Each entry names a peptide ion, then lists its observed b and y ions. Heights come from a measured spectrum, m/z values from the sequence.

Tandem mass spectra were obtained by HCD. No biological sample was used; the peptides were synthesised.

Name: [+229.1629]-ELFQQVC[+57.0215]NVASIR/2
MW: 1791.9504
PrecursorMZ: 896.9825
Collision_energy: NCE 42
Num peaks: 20
175.119 470 y1
288.203 70 y2
359.213 999 b1
375.235 80 y3
446.272 110 y4
472.297 470 b2
545.341 60 y5
619.365 290 b3
659.383 50 y6
747.424 210 b4
819.414 70 y7
875.482 200 b5
918.483 60 y8
974.551 60 b6
1046.541 50 y9
1134.582 20 b7
1174.600 50 y10
1248.624 30 b8
1321.668 50 y11
1434.752 50 y12

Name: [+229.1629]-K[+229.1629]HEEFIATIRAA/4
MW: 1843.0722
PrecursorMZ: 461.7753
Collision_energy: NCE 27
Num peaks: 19
266.166 20 y5++
285.181 20 b3+++
301.685 10 y6++
317.193 40 y3
328.196 200 b4+++
362.747 50 b2++
377.218 210 b5+++
414.913 20 b6+++
427.268 60 b3++
430.277 130 y4
438.592 10 b7+++
491.790 539 b4++
531.325 360 y5
565.324 999 b5++
602.362 519 y6
621.866 200 b6++
657.385 50 b7++
715.446 40 y7
862.515 10 y8

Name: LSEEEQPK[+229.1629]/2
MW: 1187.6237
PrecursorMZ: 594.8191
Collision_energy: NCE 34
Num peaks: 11
201.123 40 b2
330.166 30 b3
376.276 80 y1
459.209 50 b4
473.328 999 y2
588.251 40 b5
601.387 120 y3
716.310 30 b6
730.430 110 y4
859.472 60 y5
988.515 20 y6